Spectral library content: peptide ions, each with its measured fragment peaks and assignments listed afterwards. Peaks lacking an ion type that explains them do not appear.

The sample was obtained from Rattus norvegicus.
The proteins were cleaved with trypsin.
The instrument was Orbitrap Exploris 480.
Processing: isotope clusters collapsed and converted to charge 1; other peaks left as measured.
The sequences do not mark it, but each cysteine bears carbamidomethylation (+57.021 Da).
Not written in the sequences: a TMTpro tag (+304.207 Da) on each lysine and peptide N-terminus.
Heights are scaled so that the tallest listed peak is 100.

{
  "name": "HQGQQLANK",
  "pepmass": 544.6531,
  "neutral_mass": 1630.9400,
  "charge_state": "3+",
  "mz": [110.071, 285.669, 305.214, 314.179, 378.209, 433.725, 442.272, 451.317, 565.362, 570.328, 636.401, 755.411, 883.469],
  "I": [95, 25, 80, 27, 100, 36, 75, 59, 55, 42, 35, 36, 59],
  "assignment": ["H immonium", "b2^2", "intact tag", "b3^2", "b4^2", "b5-NH3^2", "b1", "y1", "y2", "b2", "y3", "b4", "b5"]
}
Match confidence: 99%